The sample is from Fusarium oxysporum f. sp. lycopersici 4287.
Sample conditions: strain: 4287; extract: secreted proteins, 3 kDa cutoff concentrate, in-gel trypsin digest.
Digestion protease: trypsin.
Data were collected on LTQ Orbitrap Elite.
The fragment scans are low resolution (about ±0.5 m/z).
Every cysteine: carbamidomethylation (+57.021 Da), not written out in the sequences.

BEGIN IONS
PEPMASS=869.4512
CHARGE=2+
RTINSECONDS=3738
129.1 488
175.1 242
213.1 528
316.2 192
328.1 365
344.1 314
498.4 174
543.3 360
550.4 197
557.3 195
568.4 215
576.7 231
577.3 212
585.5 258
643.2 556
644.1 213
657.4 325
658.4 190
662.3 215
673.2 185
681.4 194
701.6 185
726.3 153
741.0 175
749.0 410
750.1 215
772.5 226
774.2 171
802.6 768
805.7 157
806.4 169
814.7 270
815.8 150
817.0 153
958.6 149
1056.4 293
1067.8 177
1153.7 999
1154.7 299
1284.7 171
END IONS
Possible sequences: {"KLPDMPGQVDNPLTGR": "very strong"}
Chemical formula: C74H124N22O24S; Monoisotopic mass: 1736.8880 Da; Precursor error: -0.1 ppm; Backbone bonds with an ion: 9 of 15; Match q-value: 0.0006; Measured neutral mass: 1736.888 Da; Order taken from the database: P3-D4, G7-V9, P12-G15
Ions assigned: 175.1 is y1 | 316.2 is y3-NH3 | 543.3 is y5 | 557.3 is a5 | 568.4 is b5-NH3 | 577.3 is y11(2+) | 585.5 is b5 | 643.2 is y12(2+) | 657.4 is y6 | 749.0 is y14(2+) | 772.5 is y7 | 805.7 is y15(2+) | 1056.4 is y10 | 1153.7 is y11 | 1154.7 is y11 M+1 | 1284.7 is y12